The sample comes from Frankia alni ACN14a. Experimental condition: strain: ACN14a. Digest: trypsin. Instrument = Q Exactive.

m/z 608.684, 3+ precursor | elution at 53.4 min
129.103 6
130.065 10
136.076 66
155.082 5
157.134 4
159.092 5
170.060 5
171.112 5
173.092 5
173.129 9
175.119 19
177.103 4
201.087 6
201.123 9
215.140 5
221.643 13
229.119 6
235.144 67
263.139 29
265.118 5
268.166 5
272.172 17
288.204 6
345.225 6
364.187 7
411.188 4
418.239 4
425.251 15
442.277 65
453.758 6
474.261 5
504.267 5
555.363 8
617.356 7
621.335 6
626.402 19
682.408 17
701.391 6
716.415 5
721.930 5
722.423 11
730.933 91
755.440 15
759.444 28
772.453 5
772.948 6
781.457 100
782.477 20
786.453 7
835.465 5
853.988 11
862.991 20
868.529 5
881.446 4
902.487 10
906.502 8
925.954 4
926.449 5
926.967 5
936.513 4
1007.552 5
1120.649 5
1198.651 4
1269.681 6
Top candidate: VYTPPREILEAIPGIR, 99%
Elemental formula: C84H138N22O23
Monoisotopic mass: 1823.0305 Da
Bond coverage: 12 of 15
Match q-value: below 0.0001
Protein: 4Fe-4S ferredoxin-type domain-containing protein (FRAAL6636, Q0RBC7)
Position in protein: 616-631
Species: Frankia alni
Precursor neutral mass: 1823.030 Da
Residues the ladder does not order: P5-I8
Interpreted peaks: y1 175.119, y2 288.204, y3 345.225, y4 442.277, y4++ 221.643, y5 555.363, y6 626.402, y7 755.440, y8 868.529, y12++ 682.408, y13++ 730.933, y14++ 781.457, y15++ 862.991, b2 263.139, b3 364.187, b10 1198.651, b11 1269.681, y4-NH3 425.251, y13-H2O++ 721.930, y13-NH3++ 722.423, y14-H2O++ 772.453, y14-NH3++ 772.948, y15-H2O++ 853.988, a2 235.144, int. PG 155.082, int. GI 171.112, int. EA-CO 173.092, int. EA 201.087, int. YT 265.118, int. IPG 268.166, immonium Y 136.076